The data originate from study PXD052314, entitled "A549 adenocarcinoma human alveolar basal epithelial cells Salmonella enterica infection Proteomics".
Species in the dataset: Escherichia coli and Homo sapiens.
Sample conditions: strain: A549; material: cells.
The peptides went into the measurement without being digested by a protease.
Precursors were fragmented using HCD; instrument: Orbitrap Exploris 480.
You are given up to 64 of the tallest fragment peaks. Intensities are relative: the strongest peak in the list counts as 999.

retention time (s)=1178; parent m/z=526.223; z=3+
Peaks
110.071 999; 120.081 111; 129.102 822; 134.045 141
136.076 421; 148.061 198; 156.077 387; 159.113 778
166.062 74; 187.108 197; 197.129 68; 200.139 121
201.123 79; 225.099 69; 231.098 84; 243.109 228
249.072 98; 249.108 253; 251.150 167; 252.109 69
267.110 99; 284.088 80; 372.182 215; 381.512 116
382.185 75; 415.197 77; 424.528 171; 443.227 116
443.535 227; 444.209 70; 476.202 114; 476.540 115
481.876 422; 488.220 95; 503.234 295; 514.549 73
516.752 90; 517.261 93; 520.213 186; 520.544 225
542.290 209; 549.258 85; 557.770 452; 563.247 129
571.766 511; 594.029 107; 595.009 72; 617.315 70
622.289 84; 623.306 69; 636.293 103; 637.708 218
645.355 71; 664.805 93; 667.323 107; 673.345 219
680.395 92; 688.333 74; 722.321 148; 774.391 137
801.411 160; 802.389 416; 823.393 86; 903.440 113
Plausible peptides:
1. RDGYGRWNHEGDD (prob. 0.90)
Elemental formula: C65H89N23O24; Calculated mass: 1575.6451 Da; Intensity explained: 31%; Bond coverage: 5 of 12; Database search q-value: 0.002; From protein: Paraneoplastic antigen Ma2 (PNMA2, Q9UL42); Location: 352-364; Protein's organism: Homo sapiens; Order taken from the database: R1-N8
Annotation:
| m/z | ion |
|---|---|
| 110.071 | immonium H |
| 571.766 | b(9)++ |
| 136.076 | immonium Y |
| 156.077 | b(3)-H2O++ |
| 503.234 | b(8)++ |
| 520.544 | prec-NH3+++ |
| 520.213 | prec-H2O+++ |
| 722.321 | b(12)++ |
| 134.045 | y(1) |
| 563.247 | b(9)-NH3++ |
| 636.293 | b(10)++ |
| 249.072 | y(2) |
| 664.805 | b(11)++ |